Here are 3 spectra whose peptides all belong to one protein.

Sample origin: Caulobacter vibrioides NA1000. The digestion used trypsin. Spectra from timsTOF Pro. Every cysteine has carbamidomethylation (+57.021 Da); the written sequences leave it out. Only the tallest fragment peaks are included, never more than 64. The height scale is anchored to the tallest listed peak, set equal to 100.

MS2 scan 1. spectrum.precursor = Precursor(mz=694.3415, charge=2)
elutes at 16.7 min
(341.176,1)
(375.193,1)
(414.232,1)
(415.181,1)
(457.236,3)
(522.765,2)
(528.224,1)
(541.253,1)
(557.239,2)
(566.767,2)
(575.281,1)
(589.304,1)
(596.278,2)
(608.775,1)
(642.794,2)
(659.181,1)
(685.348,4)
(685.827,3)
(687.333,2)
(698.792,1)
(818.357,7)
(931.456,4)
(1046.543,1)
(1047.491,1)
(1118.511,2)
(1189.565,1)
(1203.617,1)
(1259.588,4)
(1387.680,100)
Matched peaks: [(375.193, "y3 +AER"), (575.281, "y5 +AE"), (818.357, "y7 +DQ"), (931.456, "y8 +L"), (1259.588, "y12"), (457.236, "b5"), (685.348, "b7 +LD"), (685.827, "precursor-NH3++"), (1387.680, "precursor")]
Interpretation: KAAADLDQAEAER
P(correct): 0.99

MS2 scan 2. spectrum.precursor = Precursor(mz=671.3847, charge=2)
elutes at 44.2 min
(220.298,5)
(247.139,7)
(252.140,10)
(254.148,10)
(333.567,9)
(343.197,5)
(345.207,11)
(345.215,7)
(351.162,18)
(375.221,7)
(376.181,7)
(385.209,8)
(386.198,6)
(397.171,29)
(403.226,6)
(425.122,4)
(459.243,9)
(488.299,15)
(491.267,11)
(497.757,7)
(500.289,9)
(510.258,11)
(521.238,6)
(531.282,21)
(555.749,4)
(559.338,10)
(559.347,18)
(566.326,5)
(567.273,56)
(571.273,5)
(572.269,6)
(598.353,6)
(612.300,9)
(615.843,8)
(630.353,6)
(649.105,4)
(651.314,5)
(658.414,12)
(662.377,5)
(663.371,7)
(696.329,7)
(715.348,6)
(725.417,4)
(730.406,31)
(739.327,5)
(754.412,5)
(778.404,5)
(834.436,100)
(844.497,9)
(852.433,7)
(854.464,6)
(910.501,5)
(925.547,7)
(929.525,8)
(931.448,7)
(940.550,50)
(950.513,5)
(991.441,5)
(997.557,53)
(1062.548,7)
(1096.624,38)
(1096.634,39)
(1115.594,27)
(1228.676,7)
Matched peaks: [(375.221, "y3 +VEK"), (488.299, "y4 +L"), (559.347, "y5 +A"), (658.414, "y6 +V"), (929.525, "y9 +GDV"), (1115.594, "y11 +GQ[Deamidated]"), (1228.676, "y12 +L"), (854.464, "b9"), (567.273, "b6-H2O"), (950.513, "b10-NH3"), (662.377, "precursor-H2O++")]
Interpretation: ILGQ[Deamidated]GDVVALVEK
P(correct): 0.98

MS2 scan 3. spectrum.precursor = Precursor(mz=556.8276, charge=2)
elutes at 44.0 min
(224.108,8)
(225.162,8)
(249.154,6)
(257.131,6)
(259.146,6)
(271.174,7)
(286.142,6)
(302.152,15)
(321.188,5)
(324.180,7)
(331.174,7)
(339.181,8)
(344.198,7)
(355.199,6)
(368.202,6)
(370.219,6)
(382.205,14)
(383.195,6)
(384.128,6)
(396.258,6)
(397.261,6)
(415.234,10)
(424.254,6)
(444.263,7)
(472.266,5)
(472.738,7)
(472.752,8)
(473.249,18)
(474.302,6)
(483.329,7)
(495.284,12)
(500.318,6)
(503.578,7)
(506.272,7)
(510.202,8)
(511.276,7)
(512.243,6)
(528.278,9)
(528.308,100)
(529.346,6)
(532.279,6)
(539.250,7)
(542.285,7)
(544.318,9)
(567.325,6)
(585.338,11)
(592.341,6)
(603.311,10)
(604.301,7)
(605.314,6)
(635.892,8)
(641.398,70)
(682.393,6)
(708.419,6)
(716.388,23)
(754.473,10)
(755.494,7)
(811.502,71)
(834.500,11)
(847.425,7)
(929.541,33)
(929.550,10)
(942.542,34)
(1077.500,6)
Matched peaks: [(528.308, "y5"), (641.398, "y6 +L"), (754.473, "y7 +L"), (811.502, "y8 +G"), (942.542, "y9 +M"), (302.152, "b3 +GIM"), (585.338, "b6 +GLL"), (682.393, "b7 +P"), (567.325, "b6-H2O"), (382.205, "PGVQ internal"), (415.234, "IMGL internal")]
Interpretation: GIMGLLPGVQK
P(correct): 0.99

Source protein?
Signal recognition particle protein (srp, A0A0H3CCF4).

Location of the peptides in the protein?
ILGQGDVVALVEK (295-307), KAAADLDQAEAER (307-319), GIMGLLPGVQK (349-359).

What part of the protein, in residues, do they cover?
36 of 508 residues covered (7%).